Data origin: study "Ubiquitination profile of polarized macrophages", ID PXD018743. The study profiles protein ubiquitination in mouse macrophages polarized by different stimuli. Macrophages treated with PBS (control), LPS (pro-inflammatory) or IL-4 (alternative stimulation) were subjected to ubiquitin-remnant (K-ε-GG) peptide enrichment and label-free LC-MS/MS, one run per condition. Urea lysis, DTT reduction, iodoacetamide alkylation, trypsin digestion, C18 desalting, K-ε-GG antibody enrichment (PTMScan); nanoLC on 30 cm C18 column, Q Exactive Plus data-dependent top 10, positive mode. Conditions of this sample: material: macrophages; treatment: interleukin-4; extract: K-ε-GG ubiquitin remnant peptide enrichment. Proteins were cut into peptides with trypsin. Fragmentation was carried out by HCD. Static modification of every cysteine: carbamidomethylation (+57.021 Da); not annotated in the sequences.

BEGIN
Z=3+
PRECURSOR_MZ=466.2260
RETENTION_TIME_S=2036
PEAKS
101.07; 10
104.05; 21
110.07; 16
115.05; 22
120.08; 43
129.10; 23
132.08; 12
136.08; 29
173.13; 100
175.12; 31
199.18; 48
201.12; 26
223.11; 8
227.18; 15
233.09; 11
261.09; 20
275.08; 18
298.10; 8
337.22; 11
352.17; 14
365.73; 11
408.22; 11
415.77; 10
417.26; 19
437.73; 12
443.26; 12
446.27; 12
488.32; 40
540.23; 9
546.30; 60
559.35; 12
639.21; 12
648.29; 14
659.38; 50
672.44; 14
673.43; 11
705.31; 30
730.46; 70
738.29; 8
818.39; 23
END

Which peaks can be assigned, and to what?
ion	m/z
y1+ +R	175.12
y2+ +K(gg)	417.26
y3+ +E	546.30
y4+ +I	659.38
b2+ +NC	275.08
b5+ +SYN	639.21
b6+ +V	738.29
immonium Y	136.08

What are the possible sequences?
NCSYNVIEK(gg)R
Confidence: almost certain, 99%

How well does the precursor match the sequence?
The computed m/z is 466.2261; the error is therefore -0.2 ppm.